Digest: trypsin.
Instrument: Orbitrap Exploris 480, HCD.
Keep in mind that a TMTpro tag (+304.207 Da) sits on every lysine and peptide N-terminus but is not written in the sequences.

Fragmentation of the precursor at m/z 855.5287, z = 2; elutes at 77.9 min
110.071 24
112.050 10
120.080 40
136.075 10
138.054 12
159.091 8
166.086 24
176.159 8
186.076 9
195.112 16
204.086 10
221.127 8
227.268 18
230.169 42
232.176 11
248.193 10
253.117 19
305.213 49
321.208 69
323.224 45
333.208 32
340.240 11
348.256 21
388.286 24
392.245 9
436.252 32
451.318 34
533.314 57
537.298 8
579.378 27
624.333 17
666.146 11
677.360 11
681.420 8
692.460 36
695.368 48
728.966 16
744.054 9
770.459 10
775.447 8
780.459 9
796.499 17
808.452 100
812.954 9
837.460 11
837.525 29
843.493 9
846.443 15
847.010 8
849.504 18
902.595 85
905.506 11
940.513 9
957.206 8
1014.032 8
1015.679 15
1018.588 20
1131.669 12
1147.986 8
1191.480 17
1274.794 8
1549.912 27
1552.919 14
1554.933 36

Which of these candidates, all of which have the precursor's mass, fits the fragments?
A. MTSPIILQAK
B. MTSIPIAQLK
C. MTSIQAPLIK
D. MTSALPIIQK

D

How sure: 0.99
What each peak is:
m/z 305.213: cleaved tag
m/z 436.252: b1+
m/z 451.318: y1+
m/z 537.298: b2+
m/z 579.378: y2+
m/z 624.333: b3+
m/z 677.360: b4-H2O+
m/z 692.460: y3+
m/z 695.368: b4+
m/z 780.459: a5+
m/z 808.452: b5+
m/z 847.010: parent-NH3++
m/z 902.595: y5+
m/z 905.506: b6+
m/z 1015.679: y6+
m/z 1018.588: b7+
m/z 1131.669: b8+
m/z 1274.794: y9+